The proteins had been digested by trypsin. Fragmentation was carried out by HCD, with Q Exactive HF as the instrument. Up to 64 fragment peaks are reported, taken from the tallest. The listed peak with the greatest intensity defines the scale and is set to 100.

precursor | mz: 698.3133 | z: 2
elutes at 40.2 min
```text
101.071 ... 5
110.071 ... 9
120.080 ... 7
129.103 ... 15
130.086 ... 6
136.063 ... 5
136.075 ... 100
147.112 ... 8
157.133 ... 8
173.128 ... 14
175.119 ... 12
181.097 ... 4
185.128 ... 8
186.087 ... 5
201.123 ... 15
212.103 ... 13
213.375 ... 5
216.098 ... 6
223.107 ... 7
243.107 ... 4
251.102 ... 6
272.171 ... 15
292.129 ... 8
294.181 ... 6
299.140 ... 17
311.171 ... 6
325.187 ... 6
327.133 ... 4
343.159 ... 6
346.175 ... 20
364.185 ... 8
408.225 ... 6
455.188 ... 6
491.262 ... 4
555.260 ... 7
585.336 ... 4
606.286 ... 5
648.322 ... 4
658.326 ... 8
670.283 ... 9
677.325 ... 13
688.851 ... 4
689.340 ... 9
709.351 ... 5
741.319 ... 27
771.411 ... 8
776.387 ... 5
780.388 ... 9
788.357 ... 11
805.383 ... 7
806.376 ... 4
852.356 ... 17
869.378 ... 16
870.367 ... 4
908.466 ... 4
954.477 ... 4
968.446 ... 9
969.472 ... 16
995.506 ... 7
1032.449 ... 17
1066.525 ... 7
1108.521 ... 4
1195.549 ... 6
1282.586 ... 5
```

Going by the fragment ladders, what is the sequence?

With a charge of 2+, the precursor at m/z 698.3133 amounts to 1394.612 Da as a neutral molecule.

The y ions, taken from the C-terminus, build up from water plus a proton (19.018):
y1 147.112: +128.094 = K
y2 294.181: +147.069 = F
y3 408.225: +114.044 = N
y4 555.260: +147.035 = M(+15.99)
y5 670.283: +115.023 = D
y6 741.319: +71.036 = A
y7 869.378: +128.059 = Q
y8 1032.449: +163.071 = Y
The whole peptide (MH+) lies 363.17 above the last y ion, matching a gap, left open

b ladder as read from the N-terminus, with a proton (1.007) as the base:
b2 201.123: +200.116 = perhaps L/I + S, or T + V (order unknown)
b3 364.185: +163.062 = Y

Sequence with mass gaps: [gap 200.116]YYQADM[+15.9949]NFK.

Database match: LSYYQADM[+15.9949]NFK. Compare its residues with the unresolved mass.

LS accounts for the 200.116 gap (calc. 200.116).
Calculated mass 1394.618 Da; observed 1394.612 Da.

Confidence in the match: high
Marked peaks: {"101.07": "Imm-Q", "120.08": "Imm-F", "129.10": "y1-H2O", "130.09": "y1-NH3", "136.08": "Imm-Y", "147.11": "y1", "173.13": "a2", "201.12": "b2", "223.11": "internal SY-CO", "251.10": "internal SY", "292.13": "internal YQ", "294.18": "y2", "327.13": "y5-NH3^2+", "346.18": "b3-H2O", "364.19": "b3", "408.23": "y3", "455.19": "internal YYQ", "491.26": "y4-CH4SO", "555.26": "y4", "606.29": "y5-CH4SO", "670.28": "y5", "677.33": "y6-CH4SO", "741.32": "y6", "805.38": "y7-CH4SO", "852.36": "y7-NH3", "869.38": "y7", "968.45": "y8-CH4SO", "1032.45": "y8"}